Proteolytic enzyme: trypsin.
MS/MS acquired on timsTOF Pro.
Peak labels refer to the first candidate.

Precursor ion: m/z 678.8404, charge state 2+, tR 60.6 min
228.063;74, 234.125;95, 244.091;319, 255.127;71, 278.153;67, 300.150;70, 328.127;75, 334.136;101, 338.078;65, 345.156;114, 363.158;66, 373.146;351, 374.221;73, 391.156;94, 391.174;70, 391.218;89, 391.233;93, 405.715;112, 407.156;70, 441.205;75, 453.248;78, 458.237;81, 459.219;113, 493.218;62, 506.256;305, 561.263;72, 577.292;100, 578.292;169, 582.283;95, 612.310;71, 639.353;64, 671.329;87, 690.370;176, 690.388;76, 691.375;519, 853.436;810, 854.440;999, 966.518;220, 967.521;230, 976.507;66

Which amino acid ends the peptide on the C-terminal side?
Residue: lysine (K).

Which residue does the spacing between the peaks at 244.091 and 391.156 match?
The distance between the peaks is 147.065, which fits the residue mass of phenylalanine (F), 147.068.

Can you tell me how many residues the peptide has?
11 residues.

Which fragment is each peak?
244.091 (b2+), 300.150 (int LAD), 334.136 (int ADF), 363.158 (a3+), 373.146 (b3-H2O+), 391.156 (b3+), 391.233 (y3+), 506.256 (y4+), 577.292 (y5+), 690.370 (y6+), 853.436 (y7+), 966.518 (y8+), 967.521 (y8+ 13C)

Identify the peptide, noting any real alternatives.
ENFIYLADFPK [0.99]

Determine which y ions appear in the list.
y3, y4, y5, y6, y7 and y8.

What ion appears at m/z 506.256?
m/z 506.256 is assigned as y4+, that is, the last 4 residues (DFPK), charge 1+.